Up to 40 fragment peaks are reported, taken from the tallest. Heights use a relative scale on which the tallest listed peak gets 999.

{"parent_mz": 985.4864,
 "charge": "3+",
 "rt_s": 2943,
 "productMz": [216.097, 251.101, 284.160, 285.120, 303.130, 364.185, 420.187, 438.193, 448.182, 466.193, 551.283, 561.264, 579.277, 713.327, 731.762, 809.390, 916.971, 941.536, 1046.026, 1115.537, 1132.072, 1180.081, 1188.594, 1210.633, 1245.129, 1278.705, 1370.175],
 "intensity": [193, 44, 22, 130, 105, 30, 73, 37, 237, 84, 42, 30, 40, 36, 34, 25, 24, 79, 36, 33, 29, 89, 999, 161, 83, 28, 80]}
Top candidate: SQSYIPTSGC[Carbamidomethyl]RPSTGPPLIK[GG]SGYC[Carbamidomethyl]VK
Probability: 0.90
Lower-ranked matches: none found
Modified residues: carbamidomethylation on C10, a diglycine remnant of ubiquitin on K20 and carbamidomethylation on C24
Precursor mass error: -1.8 ppm
Matched intensity: 81%
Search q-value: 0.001
Species: Mus musculus
Neutral mass: 2953.437 Da
Stretches of unproven order: S1-Q2, P6-S8, G9-K20, S21-K26
Peak assignments:
mz,ion
216.097,b2
251.101,SY internal
285.120,b3-H2O
303.130,b3
364.185,SYI internal
448.182,b4-H2O
466.193,b4
551.283,a5
561.264,b5-H2O
579.277,b5
713.327,y6
1046.026,y18++
1180.081,y21-NH3++
1188.594,y21++
1245.129,y22++
1370.175,y24++

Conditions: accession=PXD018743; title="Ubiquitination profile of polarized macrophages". The sample is from Mus musculus. Recorded for this sample: material: macrophages; treatment: vehicle (PBS); extract: K-ε-GG ubiquitin remnant peptide enrichment. Digest: trypsin. Instrument: Q Exactive (fragmentation by HCD).